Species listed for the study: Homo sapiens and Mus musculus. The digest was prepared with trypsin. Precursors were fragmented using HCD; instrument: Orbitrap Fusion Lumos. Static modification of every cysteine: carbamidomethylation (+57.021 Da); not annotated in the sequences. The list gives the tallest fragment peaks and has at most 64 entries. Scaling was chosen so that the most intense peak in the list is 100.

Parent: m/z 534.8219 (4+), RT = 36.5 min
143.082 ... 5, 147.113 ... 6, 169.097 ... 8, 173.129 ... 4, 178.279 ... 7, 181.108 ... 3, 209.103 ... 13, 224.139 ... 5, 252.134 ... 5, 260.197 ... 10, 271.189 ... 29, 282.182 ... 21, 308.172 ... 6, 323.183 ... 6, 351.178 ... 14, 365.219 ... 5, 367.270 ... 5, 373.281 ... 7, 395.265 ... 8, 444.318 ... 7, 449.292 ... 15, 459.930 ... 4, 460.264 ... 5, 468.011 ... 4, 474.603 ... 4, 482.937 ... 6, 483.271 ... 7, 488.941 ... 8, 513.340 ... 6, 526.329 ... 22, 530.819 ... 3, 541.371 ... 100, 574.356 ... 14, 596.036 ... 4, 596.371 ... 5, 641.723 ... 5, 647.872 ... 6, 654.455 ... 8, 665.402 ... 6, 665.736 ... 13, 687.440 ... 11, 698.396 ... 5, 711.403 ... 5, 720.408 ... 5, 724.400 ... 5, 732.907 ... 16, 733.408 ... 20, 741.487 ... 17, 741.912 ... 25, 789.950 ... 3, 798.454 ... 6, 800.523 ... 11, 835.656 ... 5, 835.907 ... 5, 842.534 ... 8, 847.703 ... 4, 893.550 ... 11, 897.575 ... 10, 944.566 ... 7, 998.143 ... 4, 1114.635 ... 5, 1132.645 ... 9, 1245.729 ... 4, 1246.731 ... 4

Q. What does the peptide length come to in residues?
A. The peptide has 20 residues.

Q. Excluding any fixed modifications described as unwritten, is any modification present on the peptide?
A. Yes, carbamylation on the N-terminus.

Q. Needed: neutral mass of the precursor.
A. By the relation M = (m/z − 1.00728) × 4, M is 2135.258 Da.

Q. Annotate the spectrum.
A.
147.113 → y1
260.197 → y2
373.281 → y3
444.318 → y4
541.371 → y5
271.189 → y5++
654.455 → y6
741.487 → y7
842.534 → y8
893.550 → y17++
596.036 → y17+++
641.723 → y18+++
665.402 → y19+++
143.082 → b1
351.178 → b3
647.872 → b12++
698.396 → b13++
741.912 → b14++
798.454 → b15++
732.907 → b14-H2O++
323.183 → a3
169.097 → int PA
181.108 → int AH-CO
209.103 → int AH
282.182 → int IPA
395.265 → int IPAI
596.371 → y17+++ iso1
665.736 → y19+++ iso1
733.408 → b14-H2O++ iso1

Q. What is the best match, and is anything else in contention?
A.
1. (+43.01)-VAHPIRPKPPSATSIPAILK, very likely

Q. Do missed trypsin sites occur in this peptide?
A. No, none.

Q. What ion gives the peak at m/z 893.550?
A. The annotation at m/z 893.550 is y17++, which stands for the last 17 residues (PIRPKPPSATSIPAILK), charge 2+.

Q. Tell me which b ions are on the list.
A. b1, b3, b12, b13, b14 and b15.

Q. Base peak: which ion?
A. For m/z 541.371, the assignment is y5: the last 5 residues (PAILK), charge 1+.